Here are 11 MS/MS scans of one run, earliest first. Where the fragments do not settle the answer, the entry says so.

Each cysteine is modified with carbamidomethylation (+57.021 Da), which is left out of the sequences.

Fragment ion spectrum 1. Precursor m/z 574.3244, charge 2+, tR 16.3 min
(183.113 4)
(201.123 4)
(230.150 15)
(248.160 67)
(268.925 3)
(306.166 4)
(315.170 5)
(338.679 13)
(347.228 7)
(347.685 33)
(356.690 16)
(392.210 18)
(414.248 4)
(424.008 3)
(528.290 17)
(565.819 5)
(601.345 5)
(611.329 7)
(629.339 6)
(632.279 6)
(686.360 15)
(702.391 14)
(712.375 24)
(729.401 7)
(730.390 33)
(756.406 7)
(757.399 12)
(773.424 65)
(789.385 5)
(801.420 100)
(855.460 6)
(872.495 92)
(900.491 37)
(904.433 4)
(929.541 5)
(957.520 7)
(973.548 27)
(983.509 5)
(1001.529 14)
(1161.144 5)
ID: RGISNTTAVTK, probability 0.99
PTMs: none
Formula: C47H86N16O17
Neutral mass: 1146.634 Da
What each peak is: 183.113 int(IS-H2O), 201.123 int(IS), 230.150 y2-H2O, 248.160 y2, 306.166 b6-H2O(2+), 315.170 b6(2+), 347.228 y3, 356.690 b7-H2O(2+), 392.210 b8-H2O(2+), 414.248 b4, 528.290 b5, 565.819 p-NH3(2+), 601.345 a6, 611.329 b6-H2O, 629.339 b6, 702.391 a7, 712.375 b7-H2O, 730.390 b7, 773.424 a8, 801.420 b8, 872.495 a9, 900.491 b9, 973.548 y10-H2O, 983.509 b10-H2O, 1001.529 b10

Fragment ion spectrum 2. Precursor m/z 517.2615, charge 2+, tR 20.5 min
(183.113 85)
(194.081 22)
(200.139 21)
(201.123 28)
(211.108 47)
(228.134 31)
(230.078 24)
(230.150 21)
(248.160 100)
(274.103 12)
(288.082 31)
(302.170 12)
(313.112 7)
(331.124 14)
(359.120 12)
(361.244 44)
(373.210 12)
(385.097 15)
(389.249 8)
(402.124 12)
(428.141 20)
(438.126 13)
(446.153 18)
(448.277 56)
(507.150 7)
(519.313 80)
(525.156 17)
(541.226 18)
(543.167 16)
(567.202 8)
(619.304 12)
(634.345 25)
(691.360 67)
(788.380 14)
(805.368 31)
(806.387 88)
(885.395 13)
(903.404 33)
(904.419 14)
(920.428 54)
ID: LNDGDASLTK, probability 0.99
PTMs: none
Formula: C42H72N12O18
Neutral mass: 1032.508 Da
What each peak is: 183.113 int(SL-H2O), 200.139 a2, 201.123 int(SL), 211.108 b2-NH3, 228.134 b2, 230.078 int(ND), 230.150 y2-H2O, 248.160 y2, 274.103 int(DAS), 288.082 int(DGD), 302.170 int(SLT), 331.124 int(GDAS), 359.120 int(DGDA), 361.244 y3, 373.210 int(ASLT), 402.124 int(NDGD), 448.277 y4, 519.313 y5, 634.345 y6, 691.360 y7, 788.380 y8-H2O, 806.387 y8, 903.404 y9-NH3, 920.428 y9

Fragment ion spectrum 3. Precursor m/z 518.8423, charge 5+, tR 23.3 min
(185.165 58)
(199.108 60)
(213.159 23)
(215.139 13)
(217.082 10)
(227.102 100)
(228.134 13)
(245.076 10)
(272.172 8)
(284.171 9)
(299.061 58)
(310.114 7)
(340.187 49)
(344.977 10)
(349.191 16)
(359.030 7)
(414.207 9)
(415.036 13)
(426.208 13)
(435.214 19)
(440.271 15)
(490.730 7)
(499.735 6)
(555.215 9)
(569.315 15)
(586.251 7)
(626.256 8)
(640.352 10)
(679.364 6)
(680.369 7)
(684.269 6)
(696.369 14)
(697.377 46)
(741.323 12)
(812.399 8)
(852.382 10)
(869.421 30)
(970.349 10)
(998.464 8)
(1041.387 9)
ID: IVPELAGSTHGDEGNDEGDGAERHK, probability 0.90
PTMs: none
Formula: C105H164N34O43
Neutral mass: 2589.175 Da
What each peak is: 185.165 a2, 199.108 int(PE-CO), 213.159 b2, 217.082 int(DE-CO), 227.102 int(PE), 245.076 int(DE), 284.171 y2, 310.114 int(HGD), 340.187 y6-H2O(2+), 349.191 y6(2+), 414.207 int(GAER), 426.208 y8-H2O(2+), 435.214 y8(2+), 440.271 y3, 490.730 y9-H2O(2+), 499.735 y9(2+), 569.315 y4, 640.352 y5, 679.364 y6-H2O, 697.377 y6, 812.399 y7, 869.421 y8, 998.464 y9

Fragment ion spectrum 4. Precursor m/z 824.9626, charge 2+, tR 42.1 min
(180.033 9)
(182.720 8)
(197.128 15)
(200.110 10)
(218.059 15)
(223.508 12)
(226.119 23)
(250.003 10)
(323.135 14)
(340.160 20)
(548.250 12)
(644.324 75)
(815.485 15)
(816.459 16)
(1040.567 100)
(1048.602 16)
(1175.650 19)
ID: NPQLRPELVQVAER, probability 0.60; alternatively another sequence or form, probability 0.40
Neutral mass: 1647.911 Da
What each peak is: 226.119 int(PQ), 323.135 b3-NH3, 340.160 b3, 816.459 p-NH3(2+), 1040.567 y9, 1175.650 b10

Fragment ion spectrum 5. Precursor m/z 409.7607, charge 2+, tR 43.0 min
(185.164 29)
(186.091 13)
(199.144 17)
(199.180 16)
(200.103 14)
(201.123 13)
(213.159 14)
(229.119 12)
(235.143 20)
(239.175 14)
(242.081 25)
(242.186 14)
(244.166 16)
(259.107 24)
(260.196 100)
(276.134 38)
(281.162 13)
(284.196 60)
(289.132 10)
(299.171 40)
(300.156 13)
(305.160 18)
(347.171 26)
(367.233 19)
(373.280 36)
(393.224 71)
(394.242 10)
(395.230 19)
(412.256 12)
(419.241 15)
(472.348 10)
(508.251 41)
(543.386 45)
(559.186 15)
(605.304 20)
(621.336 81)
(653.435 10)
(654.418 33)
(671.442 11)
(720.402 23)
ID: FQAVILK, probability 0.99
PTMs: none
Formula: C40H67N9O9
Neutral mass: 817.507 Da
What each peak is: 242.186 y2-H2O, 259.107 b2-NH3, 260.196 y2, 276.134 b2, 284.196 int(AVI), 299.171 int(QAV), 347.171 b3, 373.280 y3, 412.256 int(QAVI), 472.348 y4, 543.386 y5, 654.418 y6-NH3, 671.442 y6

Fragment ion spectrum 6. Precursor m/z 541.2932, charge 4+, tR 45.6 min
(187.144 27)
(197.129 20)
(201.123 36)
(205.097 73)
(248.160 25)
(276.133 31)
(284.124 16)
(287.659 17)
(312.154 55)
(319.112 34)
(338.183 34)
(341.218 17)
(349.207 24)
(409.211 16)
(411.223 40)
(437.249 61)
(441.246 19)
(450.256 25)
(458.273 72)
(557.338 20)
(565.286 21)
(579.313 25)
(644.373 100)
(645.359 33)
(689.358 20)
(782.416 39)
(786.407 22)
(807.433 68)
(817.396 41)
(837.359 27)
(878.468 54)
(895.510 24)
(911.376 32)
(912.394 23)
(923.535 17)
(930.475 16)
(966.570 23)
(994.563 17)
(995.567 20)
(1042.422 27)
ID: ATGLRPGELVHTLGDAHVYR, probability 0.90
PTMs: none
Formula: C95H152N30O28
Neutral mass: 2161.144 Da
What each peak is: 284.124 int(PGE), 287.659 y4(2+), 338.183 y2, 437.249 y3, 645.359 y5, 782.416 b8, 786.407 b16-NH3(2+), 817.396 y7, 878.468 b9-NH3, 895.510 b9, 930.475 y8, 966.570 a10, 994.563 b10, 995.567 b10 iso1

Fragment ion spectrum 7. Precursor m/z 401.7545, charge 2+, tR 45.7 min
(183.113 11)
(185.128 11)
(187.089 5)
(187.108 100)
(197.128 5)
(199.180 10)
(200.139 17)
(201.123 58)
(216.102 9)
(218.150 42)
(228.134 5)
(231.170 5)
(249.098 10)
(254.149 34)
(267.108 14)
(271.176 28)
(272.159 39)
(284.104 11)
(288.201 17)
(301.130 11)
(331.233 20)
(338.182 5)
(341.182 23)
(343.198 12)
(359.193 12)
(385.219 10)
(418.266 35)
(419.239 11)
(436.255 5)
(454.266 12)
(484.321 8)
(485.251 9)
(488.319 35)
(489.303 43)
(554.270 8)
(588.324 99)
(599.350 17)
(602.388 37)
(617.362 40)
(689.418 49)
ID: LSLASLAK, probability 0.99
PTMs: none
Formula: C36H67N9O11
Neutral mass: 801.494 Da
What each peak is: 183.113 b2-H2O, 200.139 y2-H2O, 201.123 b2, 218.150 y2, 254.149 int(SLA-H2O), 272.159 int(SLA), 331.233 y3, 343.198 int(ASLA), 359.193 int(SLAS), 418.266 y4, 454.266 b5-H2O, 489.303 y5, 602.388 y6, 689.418 y7

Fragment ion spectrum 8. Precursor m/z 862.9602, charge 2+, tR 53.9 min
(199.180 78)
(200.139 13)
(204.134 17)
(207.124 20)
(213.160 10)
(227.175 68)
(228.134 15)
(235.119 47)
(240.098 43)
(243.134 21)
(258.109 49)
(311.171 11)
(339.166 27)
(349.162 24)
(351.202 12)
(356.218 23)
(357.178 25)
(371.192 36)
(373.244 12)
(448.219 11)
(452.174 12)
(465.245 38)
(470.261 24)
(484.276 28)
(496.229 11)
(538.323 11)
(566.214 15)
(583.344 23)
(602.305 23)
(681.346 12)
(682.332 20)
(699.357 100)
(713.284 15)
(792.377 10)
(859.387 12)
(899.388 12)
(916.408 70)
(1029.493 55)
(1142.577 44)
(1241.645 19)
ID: LLEQVILGCPHNFGK, probability 0.99
PTMs: only the fixed ones
Formula: C78H125N21O21S
Neutral mass: 1723.906 Da
What each peak is: 199.180 a2, 200.139 int(QV-CO), 204.134 y2, 207.124 int(PH-CO), 213.160 int(VI), 227.175 b2, 228.134 int(QV), 235.119 int(PH), 240.098 int(EQ-H2O), 243.134 int(LE), 258.109 int(EQ), 339.166 int(EQV-H2O), 349.162 int(PHN), 351.202 y3, 356.218 b3, 357.178 int(EQV), 371.192 int(LEQ), 448.219 y4-NH3, 452.174 int(GCPH), 465.245 y4, 470.261 int(LEQV), 484.276 b4, 496.229 int(PHNF), 583.344 b5, 602.305 y5, 682.332 y6-NH3, 699.357 y6, 859.387 y7, 899.388 y8-NH3, 916.408 y8, 1029.493 y9, 1142.577 y10, 1241.645 y11

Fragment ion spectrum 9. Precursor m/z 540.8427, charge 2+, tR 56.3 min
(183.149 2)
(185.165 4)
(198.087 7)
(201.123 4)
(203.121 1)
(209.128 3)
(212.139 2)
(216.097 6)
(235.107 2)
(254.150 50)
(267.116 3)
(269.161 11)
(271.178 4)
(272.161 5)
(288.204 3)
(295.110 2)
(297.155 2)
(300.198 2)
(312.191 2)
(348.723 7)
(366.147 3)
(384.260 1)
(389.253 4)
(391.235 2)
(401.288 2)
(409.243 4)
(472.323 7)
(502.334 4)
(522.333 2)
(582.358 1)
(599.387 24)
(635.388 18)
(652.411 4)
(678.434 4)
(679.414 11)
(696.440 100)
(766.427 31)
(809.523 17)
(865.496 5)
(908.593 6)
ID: ATVLPPLTIR, probability 0.99
PTMs: none
Formula: C50H89N13O13
Neutral mass: 1079.671 Da
What each peak is: 201.123 int(TV), 254.150 b3-H2O, 271.178 y2-NH3, 272.161 b3, 288.204 y2, 300.198 y5(2+), 312.191 int(PLT), 348.723 y6(2+), 389.253 y3, 409.243 int(PPLT), 502.334 y4, 582.358 y5-NH3, 599.387 y5, 678.434 y6-H2O, 679.414 y6-NH3, 696.440 y6, 809.523 y7, 908.593 y8

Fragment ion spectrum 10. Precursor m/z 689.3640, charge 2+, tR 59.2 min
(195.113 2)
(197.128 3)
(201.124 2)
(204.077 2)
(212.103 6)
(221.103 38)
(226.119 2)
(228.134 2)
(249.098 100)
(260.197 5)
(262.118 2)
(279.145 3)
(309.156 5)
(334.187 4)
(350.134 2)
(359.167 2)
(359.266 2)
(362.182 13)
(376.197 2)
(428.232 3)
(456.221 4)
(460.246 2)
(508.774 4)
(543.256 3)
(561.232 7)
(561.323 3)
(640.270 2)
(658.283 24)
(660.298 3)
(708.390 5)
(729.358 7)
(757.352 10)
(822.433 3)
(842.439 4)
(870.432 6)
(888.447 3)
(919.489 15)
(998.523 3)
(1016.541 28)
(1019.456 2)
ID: [Gln->pyro-Glu]-QHLPPNFSDVLK, probability 0.99
PTMs: cyclisation to pyroglutamate on the N-terminus
Formula: C64H96N16O18
Neutral mass: 1376.713 Da
What each peak is: 195.113 int(PP), 212.103 int(PN), 221.103 a2, 249.098 b2, 260.197 y2, 262.118 int(NF), 309.156 int(PPN), 334.187 a3, 350.134 int(FSD), 359.266 y3, 362.182 b3, 456.221 int(PPNF), 460.246 y8(2+), 508.774 y9(2+), 543.256 int(PPNFS), 561.232 int(PNFSD), 561.323 y5, 658.283 int(PPNFSD), 660.298 int(PNFSDV), 708.390 y6, 822.433 y7, 919.489 y8, 998.523 y9-H2O, 1016.541 y9, 1019.456 b9

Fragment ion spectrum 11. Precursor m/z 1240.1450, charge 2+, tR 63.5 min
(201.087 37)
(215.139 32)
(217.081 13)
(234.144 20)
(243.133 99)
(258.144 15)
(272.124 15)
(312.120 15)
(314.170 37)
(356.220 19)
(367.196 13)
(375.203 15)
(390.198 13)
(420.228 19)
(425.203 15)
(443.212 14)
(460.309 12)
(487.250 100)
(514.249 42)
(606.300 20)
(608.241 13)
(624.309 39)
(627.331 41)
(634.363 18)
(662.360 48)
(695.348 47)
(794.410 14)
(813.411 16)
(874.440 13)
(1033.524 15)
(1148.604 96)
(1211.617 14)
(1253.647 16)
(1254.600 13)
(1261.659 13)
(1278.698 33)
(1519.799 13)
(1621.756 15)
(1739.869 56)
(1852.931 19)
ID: LELEAALGYSGNLPGSLVAHPDQK, probability 0.90
PTMs: none
Formula: C110H175N29O36
Neutral mass: 2478.275 Da
What each peak is: 201.087 int(EA), 215.139 a2, 243.133 b2, 258.144 y2-NH3, 272.124 int(EAA), 314.170 int(LEA), 356.220 b3, 390.198 y3, 443.212 int(ELEA), 487.250 y4, 606.300 y5-H2O, 624.309 y5, 627.331 b6, 695.348 y6, 794.410 y7, 1148.604 y11, 1519.799 y15, 1739.869 y17, 1852.931 y18

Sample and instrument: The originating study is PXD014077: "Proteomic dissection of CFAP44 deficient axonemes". The sample was obtained from Leishmania mexicana MHOM/GT/2001/U1103. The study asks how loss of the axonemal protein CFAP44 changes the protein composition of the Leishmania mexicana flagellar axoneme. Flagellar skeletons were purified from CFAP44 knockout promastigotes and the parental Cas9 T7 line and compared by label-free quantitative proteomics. Promastigotes extracted with 1% octylglucoside, then 1M NaCl; flagellar skeletons purified by sucrose gradient centrifugation; FASP tryptic digestion; LC-MS/MS on Q Exactive; label-free quantitation (SINQ). Sample details: strain: MHOM/GT/2001/U1103 Cas9 T7; material: flagellar skeletons (axonemes) of promastigotes; genotype: parental (Cas9 T7); extract: detergent- and salt-insoluble flagellar skeleton fraction. Protein cleavage by trypsin. MS instrument: Q Exactive | fragmentation: HCD.